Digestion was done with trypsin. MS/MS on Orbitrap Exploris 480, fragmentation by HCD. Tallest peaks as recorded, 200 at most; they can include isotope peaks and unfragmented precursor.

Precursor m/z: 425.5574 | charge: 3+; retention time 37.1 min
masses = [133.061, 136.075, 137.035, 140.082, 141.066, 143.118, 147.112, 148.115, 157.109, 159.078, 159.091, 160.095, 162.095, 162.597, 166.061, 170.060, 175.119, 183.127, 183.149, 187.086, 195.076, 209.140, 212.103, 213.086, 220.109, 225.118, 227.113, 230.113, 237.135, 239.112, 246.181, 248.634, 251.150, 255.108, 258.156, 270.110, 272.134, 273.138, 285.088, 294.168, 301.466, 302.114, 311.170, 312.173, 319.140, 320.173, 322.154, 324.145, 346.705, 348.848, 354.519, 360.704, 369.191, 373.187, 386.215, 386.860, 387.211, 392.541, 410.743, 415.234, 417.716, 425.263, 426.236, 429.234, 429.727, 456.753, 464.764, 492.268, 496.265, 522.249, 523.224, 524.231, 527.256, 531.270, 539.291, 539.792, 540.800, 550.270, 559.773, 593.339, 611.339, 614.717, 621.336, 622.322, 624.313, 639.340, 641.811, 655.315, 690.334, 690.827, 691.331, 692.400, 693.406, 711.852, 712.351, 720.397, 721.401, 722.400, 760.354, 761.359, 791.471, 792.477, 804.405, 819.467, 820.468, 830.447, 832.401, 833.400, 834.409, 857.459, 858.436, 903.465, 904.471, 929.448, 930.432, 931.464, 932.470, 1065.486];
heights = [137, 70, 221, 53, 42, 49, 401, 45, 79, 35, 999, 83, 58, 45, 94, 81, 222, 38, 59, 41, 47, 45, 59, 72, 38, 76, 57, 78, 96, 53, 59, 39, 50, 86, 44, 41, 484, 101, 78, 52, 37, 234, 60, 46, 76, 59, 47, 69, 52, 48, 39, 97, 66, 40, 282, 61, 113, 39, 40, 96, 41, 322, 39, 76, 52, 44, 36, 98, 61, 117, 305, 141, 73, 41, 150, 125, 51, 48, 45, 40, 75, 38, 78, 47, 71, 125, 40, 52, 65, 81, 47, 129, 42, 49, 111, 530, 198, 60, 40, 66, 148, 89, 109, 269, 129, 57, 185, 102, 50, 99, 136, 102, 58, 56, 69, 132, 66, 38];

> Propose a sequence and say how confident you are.
VHRPMVVHWN - high

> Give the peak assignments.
[(133.061, "y1"), (159.091, "W immonium"), (160.095, "W immonium 13C"), (209.140, "a2"), (237.135, "b2"), (302.114, "y2-17"), (311.170, "b5(2+)"), (319.140, "y2"), (360.704, "b6(2+)"), (593.339, "a5"), (621.336, "b5"), (692.400, "a6"), (693.406, "a6 13C"), (720.397, "b6"), (721.401, "b6 13C"), (722.400, "b6 13C2"), (791.471, "a7"), (792.477, "a7 13C"), (819.467, "b7"), (820.468, "b7 13C")]

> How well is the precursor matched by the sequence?
Error +0.1 ppm vs. calculated m/z 425.5574.

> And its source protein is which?
2-Oxopent-4-enoate hydratase (mhpD2, Q1LSA9), residues 236 to 245.